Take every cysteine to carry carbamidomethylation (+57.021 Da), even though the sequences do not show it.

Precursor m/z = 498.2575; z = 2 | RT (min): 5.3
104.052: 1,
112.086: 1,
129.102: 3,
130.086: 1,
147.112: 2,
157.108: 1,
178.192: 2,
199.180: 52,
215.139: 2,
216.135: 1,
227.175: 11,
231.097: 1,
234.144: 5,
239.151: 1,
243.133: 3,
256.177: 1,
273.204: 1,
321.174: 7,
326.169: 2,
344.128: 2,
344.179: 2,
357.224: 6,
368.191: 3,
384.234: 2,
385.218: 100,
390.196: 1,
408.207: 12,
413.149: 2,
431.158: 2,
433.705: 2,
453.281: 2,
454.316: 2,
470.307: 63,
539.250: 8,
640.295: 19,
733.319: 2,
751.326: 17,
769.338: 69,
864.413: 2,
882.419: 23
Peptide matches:
  IIETMSSSK (99%)
PTMs: none; Precursor error: -0.1 ppm; Intensity explained: 55%; Bonds covered: 8 of 8; Observed mass: 994.500 Da; Stretches of unproven order: none
Matched peaks: 769.338 (y7+), 199.180 (a2+), 882.419 (y8+), 640.295 (y6+), 751.326 (y7-H2O+), 408.207 (y4+), 227.175 (b2+), 539.250 (y5+), 321.174 (y3+), 234.144 (y2+), 243.133 (internal-IE), 129.102 (y1-H2O+), 147.112 (y1+), 215.139 (internal-IE-CO), 864.413 (y8-H2O+), 326.169 (internal-IET-H2O), 344.179 (internal-IET), 130.086 (y1-NH3+), 390.196 (y4-H2O+), 231.097 (internal-ET), 104.052 (imm. M), 216.135 (y2-H2O+)

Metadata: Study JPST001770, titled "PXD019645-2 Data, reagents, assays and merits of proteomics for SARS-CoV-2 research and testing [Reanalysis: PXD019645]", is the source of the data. Peptides were generated by digestion with trypsin. Instrument used: Orbitrap Fusion Lumos.